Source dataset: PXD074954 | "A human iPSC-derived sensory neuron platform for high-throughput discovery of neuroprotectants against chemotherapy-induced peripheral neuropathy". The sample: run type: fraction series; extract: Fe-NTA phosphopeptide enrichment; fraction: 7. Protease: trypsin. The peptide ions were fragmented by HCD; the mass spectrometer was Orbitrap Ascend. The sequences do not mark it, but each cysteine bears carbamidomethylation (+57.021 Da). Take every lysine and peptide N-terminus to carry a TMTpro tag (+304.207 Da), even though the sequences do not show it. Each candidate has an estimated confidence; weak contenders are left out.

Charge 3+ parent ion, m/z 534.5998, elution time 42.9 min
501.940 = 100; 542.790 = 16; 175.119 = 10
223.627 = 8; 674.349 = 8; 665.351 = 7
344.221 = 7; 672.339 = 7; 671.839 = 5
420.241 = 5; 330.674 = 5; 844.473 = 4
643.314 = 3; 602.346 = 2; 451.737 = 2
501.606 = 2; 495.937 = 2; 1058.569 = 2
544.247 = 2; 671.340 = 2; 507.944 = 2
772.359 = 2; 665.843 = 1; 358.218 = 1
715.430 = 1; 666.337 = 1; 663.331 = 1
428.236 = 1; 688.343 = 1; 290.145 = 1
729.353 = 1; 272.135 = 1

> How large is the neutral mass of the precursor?
1600.778 Da, where the mass equals 3 times (m/z − 1.00728).

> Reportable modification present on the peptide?
Yes. Modification list: phosphorylation on S3.

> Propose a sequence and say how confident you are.
DLS[+79.9663]LEVDRDR (99%)

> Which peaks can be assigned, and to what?
175.119: y1 | 223.627: y3^2 | 272.135: y2-H2O | 290.145: y2 | 330.674: y5^2 | 420.241: b1 | 428.236: y3-H2O | 451.737: y7^2 | 501.940: precursor-H3PO4^3 | 542.790: y9-H3PO4^2 | 544.247: y4-NH3 | 602.346: b3-H3PO4 | 643.314: y5-NH3 | 665.351: b9-H3PO4^2 | 715.430: b4-H3PO4 | 772.359: y6-NH3 | 844.473: b5-H3PO4 | 1058.569: b7-H3PO4

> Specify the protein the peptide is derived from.
E3 ubiquitin-protein ligase UBR5 (UBR5, O95071), residues 2239 to 2248.

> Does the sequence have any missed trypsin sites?
Yes; the enzyme missed 1, after R8.

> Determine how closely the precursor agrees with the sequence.
From the calculated m/z, 534.6000, an error of -0.4 ppm follows.